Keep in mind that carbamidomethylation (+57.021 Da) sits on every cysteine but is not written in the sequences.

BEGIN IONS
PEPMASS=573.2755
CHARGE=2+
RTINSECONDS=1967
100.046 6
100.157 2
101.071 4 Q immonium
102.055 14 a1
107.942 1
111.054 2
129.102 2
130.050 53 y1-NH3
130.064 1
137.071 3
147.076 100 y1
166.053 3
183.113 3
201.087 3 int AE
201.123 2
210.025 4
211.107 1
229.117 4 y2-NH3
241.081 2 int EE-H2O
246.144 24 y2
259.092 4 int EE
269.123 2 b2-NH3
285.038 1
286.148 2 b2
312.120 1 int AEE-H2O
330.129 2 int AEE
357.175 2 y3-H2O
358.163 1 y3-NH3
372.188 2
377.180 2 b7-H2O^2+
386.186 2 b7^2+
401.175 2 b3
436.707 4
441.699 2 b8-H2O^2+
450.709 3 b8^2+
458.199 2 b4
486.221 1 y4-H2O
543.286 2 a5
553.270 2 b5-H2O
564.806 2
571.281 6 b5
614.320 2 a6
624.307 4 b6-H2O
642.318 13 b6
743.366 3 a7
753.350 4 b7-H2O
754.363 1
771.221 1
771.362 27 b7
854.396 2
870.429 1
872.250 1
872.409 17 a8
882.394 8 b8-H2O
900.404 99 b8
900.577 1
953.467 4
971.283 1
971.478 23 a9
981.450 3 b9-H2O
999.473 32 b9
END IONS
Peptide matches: {"ERDGLAEEVQ": 0.99}
Modifications: none
Calculated monoisotopic mass: 1144.5360 Da
Mass error: +0.4 ppm
Cleavages seen: 8 of 9
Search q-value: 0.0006
Protein: Alpha-internexin (INA, Q16352)
Position in protein: 167-176
Stretches of unproven order: E1-R2

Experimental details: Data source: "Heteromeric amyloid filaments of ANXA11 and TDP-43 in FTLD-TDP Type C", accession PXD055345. The sample was sourced from Homo sapiens. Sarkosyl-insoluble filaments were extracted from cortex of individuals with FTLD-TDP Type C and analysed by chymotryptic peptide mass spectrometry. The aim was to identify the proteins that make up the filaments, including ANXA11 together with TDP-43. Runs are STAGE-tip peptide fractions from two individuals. Recorded for this sample: material: prefrontal cortex, sarkosyl-insoluble filament extract; clinical group: FTLD-TDP type C; extract: sarkosyl-insoluble, chymotrypsin digest; fraction: 5. The proteins had been digested by chymotrypsin. Recorded with HCD fragmentation (instrument: Q Exactive Plus).